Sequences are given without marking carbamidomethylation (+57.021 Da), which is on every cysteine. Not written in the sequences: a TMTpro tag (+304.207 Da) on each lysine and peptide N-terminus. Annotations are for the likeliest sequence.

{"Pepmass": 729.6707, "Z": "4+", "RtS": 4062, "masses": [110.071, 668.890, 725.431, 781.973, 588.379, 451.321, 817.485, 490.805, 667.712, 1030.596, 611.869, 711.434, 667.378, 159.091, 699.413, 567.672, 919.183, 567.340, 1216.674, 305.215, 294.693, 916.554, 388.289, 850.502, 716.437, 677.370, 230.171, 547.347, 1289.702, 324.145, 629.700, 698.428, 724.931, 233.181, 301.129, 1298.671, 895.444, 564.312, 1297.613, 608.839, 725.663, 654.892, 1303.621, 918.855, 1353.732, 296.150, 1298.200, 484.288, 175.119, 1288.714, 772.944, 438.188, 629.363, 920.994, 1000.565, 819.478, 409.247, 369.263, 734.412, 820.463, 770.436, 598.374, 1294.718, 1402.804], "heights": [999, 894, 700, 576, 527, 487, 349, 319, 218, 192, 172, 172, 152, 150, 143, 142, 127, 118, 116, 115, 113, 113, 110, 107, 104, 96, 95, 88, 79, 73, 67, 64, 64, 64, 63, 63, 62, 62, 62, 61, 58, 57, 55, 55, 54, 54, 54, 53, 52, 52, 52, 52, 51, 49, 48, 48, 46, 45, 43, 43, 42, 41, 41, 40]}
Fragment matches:
| m/z | ion |
|---|---|
| 451.32 | y1 +K |
| 588.38 | y2 +H |
| 294.69 | y2++ |
| 716.44 | y3 +Q |
| 817.49 | y4 +T |
| 409.25 | y4++ |
| 916.55 | y5 +V |
| 1030.60 | y6 +N |
| 1216.67 | y7 +W |
| 608.84 | y7++ |
| 1353.73 | y8 +H |
| 677.37 | y8++ |
| 369.26 | b1++ +K |
| 490.81 | b3++ +QD |
| 547.35 | b4++ +I |
| 611.87 | b5++ +E |
| 668.89 | b6++ +N |
| 725.43 | b7++ +I |
| 781.97 | b8++ +L |
| 850.50 | b9++ +H |
| 567.34 | b9+++ |
| 629.36 | b10+++ +W |
| 1000.57 | b11++ +N |
| 667.38 | b11+++ |
| 698.43 | y3-H2O |
| 699.41 | y3-NH3 |
| 296.15 | int. HW-CO |
| 301.13 | int. WN |
| 324.15 | int. HW |
| 438.19 | int. HWN |
| 110.07 | imm. H |
| 159.09 | imm. W |
| 305.22 | whole tag |
| 567.67 | b9+++ M+1 |
| 629.70 | b10+++ M+1 |
| 667.71 | b11+++ M+1 |
Rank 1: KQDIENILHWNVTQHK (almost certain, 99%)
Calculated monoisotopic mass: 2914.6599 Da
Precursor error: -2.1 ppm
Explained intensity: 81%
Source protein: Cytoplasmic aconitate hydratase (ACO1, P21399)

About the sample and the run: The sample derives from Homo sapiens. Sample conditions: material: cells. The proteins were cleaved with trypsin. Peptide fragmentation: HCD.